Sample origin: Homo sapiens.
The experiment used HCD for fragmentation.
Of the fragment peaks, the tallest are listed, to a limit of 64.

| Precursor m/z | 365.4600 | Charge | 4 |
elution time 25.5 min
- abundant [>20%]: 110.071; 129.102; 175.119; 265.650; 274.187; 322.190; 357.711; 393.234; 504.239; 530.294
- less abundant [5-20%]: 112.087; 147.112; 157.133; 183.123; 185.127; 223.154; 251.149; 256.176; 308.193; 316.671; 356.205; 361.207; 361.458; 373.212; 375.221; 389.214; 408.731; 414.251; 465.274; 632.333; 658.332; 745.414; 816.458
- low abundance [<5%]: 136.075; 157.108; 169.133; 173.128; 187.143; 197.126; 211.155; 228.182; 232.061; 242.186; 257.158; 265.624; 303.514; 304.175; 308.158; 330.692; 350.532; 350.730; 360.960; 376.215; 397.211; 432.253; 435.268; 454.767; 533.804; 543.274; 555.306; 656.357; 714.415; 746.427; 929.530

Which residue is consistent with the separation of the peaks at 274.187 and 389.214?
The two peaks differ by 115.027; this matches aspartate (D), residue mass 115.027.

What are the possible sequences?
1. RVHHLALKDDVR (confidence 0.99)

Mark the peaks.
Imm-H	110.07
Imm-R-NH3	112.09
y1-H2O	157.11
internal LA-CO	157.13
y1	175.12
internal LA	185.13
internal HL-CO	223.15
a2	228.18
internal LK	242.19
internal HL	251.15
b2	256.18
y2-NH3	257.16
b4²⁺	265.65
y2	274.19
y5-NH3²⁺	308.16
y5²⁺	316.67
b5²⁺	322.19
y9³⁺	356.21
b6²⁺	357.71
parent-H2O⁴⁺	360.96
parent-NH3⁴⁺	361.21
parent-NH3⁴⁺+i	361.46
y6²⁺	373.21
b3-H2O	375.22
y3	389.21
b3	393.23
y7²⁺	408.73
b7²⁺	414.25
internal HLAL	435.27
y8²⁺	465.27
y4	504.24
b4	530.29
y9²⁺	533.80
y5	632.33
b6	714.42
y6	745.41
y7	816.46
y8	929.53

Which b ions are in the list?
b2, b3, b4, b5, b6 and b7.

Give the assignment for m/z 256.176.
The ion at m/z 256.176 is b2, corresponding to the first 2 residues (RV), charge 1+.

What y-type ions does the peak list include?
y1, y2, y3, y4, y5, y6, y7, y8 and y9.